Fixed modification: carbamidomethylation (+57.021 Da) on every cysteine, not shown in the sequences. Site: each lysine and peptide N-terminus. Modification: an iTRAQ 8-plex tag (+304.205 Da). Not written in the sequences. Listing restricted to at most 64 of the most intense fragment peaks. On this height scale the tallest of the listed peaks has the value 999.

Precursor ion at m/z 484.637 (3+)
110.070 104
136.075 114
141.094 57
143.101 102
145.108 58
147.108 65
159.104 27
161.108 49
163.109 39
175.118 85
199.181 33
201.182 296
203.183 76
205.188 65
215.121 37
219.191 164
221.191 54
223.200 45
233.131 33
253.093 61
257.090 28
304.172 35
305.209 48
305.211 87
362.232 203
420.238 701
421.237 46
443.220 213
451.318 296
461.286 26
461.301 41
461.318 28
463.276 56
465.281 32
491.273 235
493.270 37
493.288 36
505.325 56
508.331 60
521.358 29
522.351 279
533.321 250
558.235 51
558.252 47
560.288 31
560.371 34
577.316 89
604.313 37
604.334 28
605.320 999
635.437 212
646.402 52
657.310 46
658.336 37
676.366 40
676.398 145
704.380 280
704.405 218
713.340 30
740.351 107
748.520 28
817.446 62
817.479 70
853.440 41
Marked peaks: 305.211 -> whole tag, 362.232 -> b1, 451.318 -> y1, 463.276 -> a2, 491.273 -> b2, 505.325 -> y2-NH3, 522.351 -> y2, 577.316 -> a3, 605.320 -> b3, 635.437 -> y3, 704.380 -> b4, 748.520 -> y4, 817.479 -> b5
First choice: GENVILAK
Certainty: confident
Elemental formula: C51[13C]14H114N16[15N]2O18
Monoisotopic mass: 1450.8969 Da
Intensity explained: 41%
Bonds covered: 7 of 7
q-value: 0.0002
Order not fixed by the main ion series: none

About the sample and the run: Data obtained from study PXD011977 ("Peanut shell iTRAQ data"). Sample origin: Arachis hypogaea. Proteins were cut into peptides with trypsin. Tandem mass spectra were obtained on TripleTOF 5600.